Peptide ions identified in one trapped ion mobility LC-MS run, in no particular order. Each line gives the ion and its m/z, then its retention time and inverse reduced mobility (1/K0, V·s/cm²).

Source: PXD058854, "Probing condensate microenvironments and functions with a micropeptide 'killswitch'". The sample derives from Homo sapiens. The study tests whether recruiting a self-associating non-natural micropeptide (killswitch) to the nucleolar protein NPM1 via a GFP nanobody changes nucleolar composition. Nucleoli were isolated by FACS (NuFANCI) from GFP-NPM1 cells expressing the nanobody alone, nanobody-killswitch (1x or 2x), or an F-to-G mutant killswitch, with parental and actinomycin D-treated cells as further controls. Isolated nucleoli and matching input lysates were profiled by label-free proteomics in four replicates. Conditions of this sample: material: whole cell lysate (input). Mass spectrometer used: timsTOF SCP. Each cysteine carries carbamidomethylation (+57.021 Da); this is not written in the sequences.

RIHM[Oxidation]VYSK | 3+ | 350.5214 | 13.7 min | 0.718
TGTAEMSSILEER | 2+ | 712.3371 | 33.8 min | 0.985
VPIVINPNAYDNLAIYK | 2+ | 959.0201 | 49.5 min | 1.175
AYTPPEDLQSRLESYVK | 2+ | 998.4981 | 40.7 min | 1.181
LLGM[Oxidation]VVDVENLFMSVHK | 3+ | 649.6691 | 41.5 min | 0.896
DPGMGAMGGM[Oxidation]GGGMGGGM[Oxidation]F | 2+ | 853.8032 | 50.2 min | 1.056
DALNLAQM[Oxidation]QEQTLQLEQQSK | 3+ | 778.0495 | 45.5 min | 1.000
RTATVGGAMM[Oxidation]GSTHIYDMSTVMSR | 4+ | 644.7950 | 34.2 min | 0.922
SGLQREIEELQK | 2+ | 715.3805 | 29.0 min | 1.004
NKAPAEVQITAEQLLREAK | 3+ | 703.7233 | 40.0 min | 0.999
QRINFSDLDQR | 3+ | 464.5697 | 26.9 min | 0.753
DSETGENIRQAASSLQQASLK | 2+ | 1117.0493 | 34.4 min | 1.279
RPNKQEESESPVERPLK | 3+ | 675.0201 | 13.1 min | 0.895
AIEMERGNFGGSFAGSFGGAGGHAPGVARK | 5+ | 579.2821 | 33.5 min | 0.891
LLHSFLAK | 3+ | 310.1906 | 26.8 min | 0.659
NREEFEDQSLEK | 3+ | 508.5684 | 17.7 min | 0.785
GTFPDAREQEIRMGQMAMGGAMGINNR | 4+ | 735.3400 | 40.3 min | 0.974
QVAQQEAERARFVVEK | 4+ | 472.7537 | 21.6 min | 0.766
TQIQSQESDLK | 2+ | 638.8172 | 15.4 min | 0.930
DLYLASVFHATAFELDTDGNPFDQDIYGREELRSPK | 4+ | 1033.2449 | 59.7 min | 1.190
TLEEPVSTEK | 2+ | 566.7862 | 17.5 min | 0.892
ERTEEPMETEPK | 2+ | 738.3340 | 13.4 min | 1.002
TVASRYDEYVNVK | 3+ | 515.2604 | 24.5 min | 0.796
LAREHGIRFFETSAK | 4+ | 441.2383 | 24.0 min | 0.792
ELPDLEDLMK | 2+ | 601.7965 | 49.2 min | 0.907
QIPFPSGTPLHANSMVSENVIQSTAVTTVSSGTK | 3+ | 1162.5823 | 47.0 min | 1.132